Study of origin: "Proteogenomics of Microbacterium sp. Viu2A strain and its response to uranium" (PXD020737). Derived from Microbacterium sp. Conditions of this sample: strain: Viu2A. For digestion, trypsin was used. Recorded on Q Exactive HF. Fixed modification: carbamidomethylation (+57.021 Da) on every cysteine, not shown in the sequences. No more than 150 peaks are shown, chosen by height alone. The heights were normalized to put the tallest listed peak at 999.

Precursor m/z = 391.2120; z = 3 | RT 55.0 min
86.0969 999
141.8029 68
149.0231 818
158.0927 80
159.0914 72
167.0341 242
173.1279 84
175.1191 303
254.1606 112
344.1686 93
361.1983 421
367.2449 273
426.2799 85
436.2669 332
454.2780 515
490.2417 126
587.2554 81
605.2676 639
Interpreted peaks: immonium L/I (86.0969); y4 (605.2676); b4 (454.2780); y2 (361.1983); b4-H2O (436.2669); y1 (175.1191); b3 (367.2449); y3 (490.2417); b2 (254.1606); y2-NH3 (344.1686); a4 (426.2799); y4-H2O (587.2554); y1-NH3 (158.0927); immonium W (159.0914)
Proposed peptide: RPISIDEWR
Estimated confidence: confident, 99%
Modifications: none
Matched intensity: 77%
Backbone bonds with an ion: 7 of 8
Precursor neutral mass: 1170.614 Da
Stretches of unproven order: R1-P2